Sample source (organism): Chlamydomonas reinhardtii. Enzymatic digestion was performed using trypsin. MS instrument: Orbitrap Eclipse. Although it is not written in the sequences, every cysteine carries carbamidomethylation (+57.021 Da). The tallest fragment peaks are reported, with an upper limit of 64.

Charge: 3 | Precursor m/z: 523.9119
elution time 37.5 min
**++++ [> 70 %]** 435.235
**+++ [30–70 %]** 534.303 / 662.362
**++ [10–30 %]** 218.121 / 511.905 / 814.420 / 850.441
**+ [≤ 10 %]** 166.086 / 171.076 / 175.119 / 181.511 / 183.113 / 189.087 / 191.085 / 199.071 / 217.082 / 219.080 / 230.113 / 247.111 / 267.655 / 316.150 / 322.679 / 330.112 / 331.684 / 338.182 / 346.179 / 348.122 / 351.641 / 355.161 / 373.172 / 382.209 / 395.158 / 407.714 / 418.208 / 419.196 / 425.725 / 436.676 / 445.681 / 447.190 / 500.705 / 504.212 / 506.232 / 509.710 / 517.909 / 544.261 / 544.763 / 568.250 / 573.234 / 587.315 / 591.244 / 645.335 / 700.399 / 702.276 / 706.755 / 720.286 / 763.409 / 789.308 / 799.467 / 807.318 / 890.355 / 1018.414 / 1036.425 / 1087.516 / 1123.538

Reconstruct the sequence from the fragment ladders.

The 3+ precursor at m/z 523.9119 corresponds to a neutral mass of 1568.714 Da.

We read the y series from the C-terminus, starting from water plus a proton (19.018):
y1 175.119: +156.101 = R
y2 338.182: +163.063 = Y
y3 435.235: +97.053 = P
y4 534.303: +99.068 = V
y5 662.362: +128.059 = Q
y6 763.409: +101.047 = T
y7 850.441: +87.032 = S
y ion 1123.538: +273.097 = perhaps C(+57.02) + L/I, or S + W (order unknown)
The gap from the last y ion to the whole peptide (MH+) is 446.18, which corresponds to an open gap

b series, read from the N-terminus, beginning at a proton (1.007):
b2 219.080: +218.073 = perhaps A + M(+15.99), or M + S (order unknown)
b3 348.122: +129.042 = E
b4 447.190: +99.068 = V
b5 504.212: +57.022 = G
b6 591.244: +87.032 = S
b7 720.286: +129.042 = E
b8 807.318: +87.032 = S
b10 1036.425: +229.107 = perhaps Q + T (order unknown)

So far the sequence reads [218.073 Da]EVGSESTQVPYR, with masses in place of the unread parts.

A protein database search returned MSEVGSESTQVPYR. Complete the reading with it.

218.073 Da is MS, whose residues add up to 218.073.
Calculated mass 1568.714 Da; observed 1568.714 Da.

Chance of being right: 99%
Fragment ions:
- 435.235: y_3
- 534.303: y_4
- 662.362: y_5
- 218.121: y_3++
- 850.441: y_7
- 348.122: b_3
- 763.409: y_6
- 330.112: b_3-H2O
- 447.190: b_4
- 219.080: b_2
- 1036.425: b_10
- 720.286: b_7
- 217.082: internal-SE
- 789.308: b_8-H2O
- 175.119: y_1
- 199.071: internal-SE-H2O
- 1018.414: b_10-H2O
- 191.085: a_2
- 230.113: internal-TQ
- 645.335: y_5-NH3
- 702.276: b_7-H2O
- 418.208: y_3-NH3
- 338.182: y_2
- 517.909: precursor-H2O+++
- 591.244: b_6
- 573.234: b_6-H2O
- 373.172: internal-SEVG
- 382.209: y_6++
- 504.212: b_5
- 267.655: y_4++
- 807.318: b_8
- 425.725: y_7++
- 331.684: y_5++
- 316.150: internal-SEV
- 189.087: internal-ST
- 419.196: a_4
- 890.355: b_9-H2O
- 171.076: internal-ST-H2O
- 1123.538: y_10